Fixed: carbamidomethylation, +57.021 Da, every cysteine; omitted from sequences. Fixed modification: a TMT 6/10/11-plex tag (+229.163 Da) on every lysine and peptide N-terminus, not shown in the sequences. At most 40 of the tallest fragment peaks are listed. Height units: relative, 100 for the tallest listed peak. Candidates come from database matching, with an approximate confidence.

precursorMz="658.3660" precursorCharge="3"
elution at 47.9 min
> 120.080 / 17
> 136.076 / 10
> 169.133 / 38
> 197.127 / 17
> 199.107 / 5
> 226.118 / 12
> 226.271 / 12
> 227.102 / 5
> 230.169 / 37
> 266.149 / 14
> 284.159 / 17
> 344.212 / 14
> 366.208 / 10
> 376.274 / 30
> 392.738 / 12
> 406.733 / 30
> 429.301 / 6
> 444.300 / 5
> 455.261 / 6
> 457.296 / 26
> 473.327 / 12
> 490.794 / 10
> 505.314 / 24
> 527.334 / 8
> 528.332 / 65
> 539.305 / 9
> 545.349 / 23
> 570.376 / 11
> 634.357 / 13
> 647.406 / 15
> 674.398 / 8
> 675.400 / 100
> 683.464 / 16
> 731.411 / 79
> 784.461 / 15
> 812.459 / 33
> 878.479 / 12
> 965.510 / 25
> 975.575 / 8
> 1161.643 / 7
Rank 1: NIAFHPVSFPEEK (high, 99%)
Monoisotopic mass: 1972.0824 Da
Precursor mass error: -3.2 ppm
Share of listed intensity explained: 81%
Cleavages seen: 12 of 12
Source protein: Inactive tyrosine-protein kinase PRAG1 (PRAG1, Q86YV5)
Position in protein: 174-186
Precursor neutral mass: 1972.076 Da
Residues whose order the peaks leave open: none
Interpreted peaks: {"376.27": "y1+", "505.31": "y2+", "634.36": "y3+", "731.41": "y4+", "366.21": "y4++", "878.48": "y5+", "965.51": "y6+", "344.21": "b1+", "457.30": "b2+", "528.33": "b3+", "675.40": "b4+", "812.46": "b5+", "406.73": "b5++", "455.26": "b6++", "539.31": "b8-H2O++", "429.30": "a2+", "647.41": "a4+", "784.46": "a5+", "169.13": "internal-PV-CO", "197.13": "internal-PV", "199.11": "internal-PE-CO", "227.10": "internal-PE", "266.15": "internal-PVS-H2O", "284.16": "internal-PVS", "120.08": "immonium F", "230.17": "intact tag"}

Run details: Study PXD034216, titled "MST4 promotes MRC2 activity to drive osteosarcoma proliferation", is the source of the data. Sample species: Homo sapiens. The proteins had been digested by trypsin. Precursors were fragmented using HCD; instrument: Orbitrap Fusion.